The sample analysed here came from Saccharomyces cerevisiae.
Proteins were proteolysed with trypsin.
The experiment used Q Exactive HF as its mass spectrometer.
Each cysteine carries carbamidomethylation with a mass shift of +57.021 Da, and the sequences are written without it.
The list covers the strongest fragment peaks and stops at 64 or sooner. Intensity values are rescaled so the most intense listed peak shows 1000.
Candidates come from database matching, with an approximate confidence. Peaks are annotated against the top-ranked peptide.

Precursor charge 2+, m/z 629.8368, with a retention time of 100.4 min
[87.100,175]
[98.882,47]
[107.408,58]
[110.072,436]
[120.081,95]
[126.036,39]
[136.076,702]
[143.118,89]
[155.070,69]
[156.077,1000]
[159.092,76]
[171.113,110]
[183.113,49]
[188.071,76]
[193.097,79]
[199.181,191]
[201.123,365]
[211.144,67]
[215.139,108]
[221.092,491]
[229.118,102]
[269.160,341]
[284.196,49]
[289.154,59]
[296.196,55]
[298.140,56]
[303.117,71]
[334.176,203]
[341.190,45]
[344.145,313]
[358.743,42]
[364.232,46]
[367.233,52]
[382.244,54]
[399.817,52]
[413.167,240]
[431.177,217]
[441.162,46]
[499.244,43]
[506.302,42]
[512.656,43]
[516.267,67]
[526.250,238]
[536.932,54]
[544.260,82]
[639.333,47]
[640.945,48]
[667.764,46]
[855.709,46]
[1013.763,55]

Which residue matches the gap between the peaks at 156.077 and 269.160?
The two peaks differ by 113.083; this matches leucine or isoleucine (L/I), residue mass 113.084.

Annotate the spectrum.
110.072 → immonium H
136.076 → immonium Y
143.118 → int. GI-28
156.077 → y1
171.113 → int. GI
183.113 → int. LS-18
193.097 → a2
201.123 → int. LS
221.092 → b2
229.118 → int. ID
269.160 → y2
284.196 → int. GIL
334.176 → b3
344.145 → int. IDD
364.232 → y3-18
382.244 → y3
431.177 → int. SIDD

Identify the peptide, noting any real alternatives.
1) YGILSIDDLIH (confidence 0.99)

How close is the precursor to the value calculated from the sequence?
The calculated m/z comes out at 629.8375, for an error of -1.2 ppm.